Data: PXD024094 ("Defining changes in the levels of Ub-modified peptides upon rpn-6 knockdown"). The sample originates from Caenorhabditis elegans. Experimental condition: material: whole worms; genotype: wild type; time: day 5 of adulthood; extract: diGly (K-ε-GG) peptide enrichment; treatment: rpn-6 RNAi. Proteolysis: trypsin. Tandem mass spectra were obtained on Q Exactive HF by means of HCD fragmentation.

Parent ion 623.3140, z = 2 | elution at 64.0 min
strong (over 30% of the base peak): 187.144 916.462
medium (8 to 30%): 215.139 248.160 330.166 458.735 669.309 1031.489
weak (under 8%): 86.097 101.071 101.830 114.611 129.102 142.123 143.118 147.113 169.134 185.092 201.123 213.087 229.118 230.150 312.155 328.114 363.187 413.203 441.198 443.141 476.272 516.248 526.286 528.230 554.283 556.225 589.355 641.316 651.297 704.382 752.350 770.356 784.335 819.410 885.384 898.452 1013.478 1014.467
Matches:
1. TLDPDDLLDTK	very strong
Modified residues: none; Calculated monoisotopic mass: 1244.6136 Da; Mass error: -0.1 ppm; Protein match: Transthyretin-like protein 16 (ttr-16, P55955); Residues whose order the peaks leave open: T1-L2
Interpreted peaks:
immonium L/I 86.097
y1-H2O 129.102
y1 147.113
internal DP-CO 185.092
a2 187.144
internal LD-CO 201.123
internal DP 213.087
b2 215.139
internal LD 229.118
y2-H2O 230.150
y2 248.160
b3-H2O 312.155
internal DPD 328.114
b3 330.166
y3 363.187
internal LDPD 441.198
internal DPDD 443.141
y8^2 458.735
y4 476.272
y9^2 516.248
internal PDDLL 554.283
y5 589.355
internal PDDLLD 669.309
y6 704.382
b7-H2O 752.350
b7 770.356
y7 819.410
y8-H2O 898.452
y8 916.462
y9-H2O 1013.478
y9-NH3 1014.467
y9 1031.489